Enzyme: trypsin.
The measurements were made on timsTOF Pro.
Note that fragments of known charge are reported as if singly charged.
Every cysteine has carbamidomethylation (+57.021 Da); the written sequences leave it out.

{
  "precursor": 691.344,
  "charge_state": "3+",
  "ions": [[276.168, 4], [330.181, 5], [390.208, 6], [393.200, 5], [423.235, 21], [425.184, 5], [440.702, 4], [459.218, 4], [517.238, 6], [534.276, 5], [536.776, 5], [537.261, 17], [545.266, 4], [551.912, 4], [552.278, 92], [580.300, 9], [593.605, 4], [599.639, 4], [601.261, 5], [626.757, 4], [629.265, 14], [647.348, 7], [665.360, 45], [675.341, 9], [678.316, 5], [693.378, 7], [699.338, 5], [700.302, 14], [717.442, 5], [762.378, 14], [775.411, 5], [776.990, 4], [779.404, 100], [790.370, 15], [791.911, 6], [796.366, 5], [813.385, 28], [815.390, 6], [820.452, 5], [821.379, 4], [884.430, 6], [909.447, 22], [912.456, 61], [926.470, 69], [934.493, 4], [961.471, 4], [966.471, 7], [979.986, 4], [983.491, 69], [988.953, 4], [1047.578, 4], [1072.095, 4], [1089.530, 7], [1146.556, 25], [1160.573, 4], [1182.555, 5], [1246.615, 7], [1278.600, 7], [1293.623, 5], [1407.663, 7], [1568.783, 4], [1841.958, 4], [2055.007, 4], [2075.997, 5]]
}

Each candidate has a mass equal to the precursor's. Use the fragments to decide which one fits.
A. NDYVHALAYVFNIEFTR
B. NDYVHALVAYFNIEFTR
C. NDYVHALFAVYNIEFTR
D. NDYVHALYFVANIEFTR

Answer: B
b and y ions matched: 14 for A, 18 for B, 11 for C and 11 for D.

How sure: firm, 99%
Fragment assignments: 276.168 (y2); 390.208 (y6++); 423.235 (y3); 425.184 (YFN internal); 545.266 (y8++); 552.278 (y4); 629.265 (b5); 647.348 (y5-H2O); 665.360 (y5); 700.302 (b6); 762.378 (y6-NH3); 779.404 (y6); 796.366 (b7-NH3); 813.385 (b7); 909.447 (y7-NH3); 912.456 (b8); 926.470 (y7); 966.471 (b9-NH3); 983.491 (b9); 1089.530 (y8); 1146.556 (b10); 1160.573 (y9); 1293.623 (b11); 1407.663 (b12)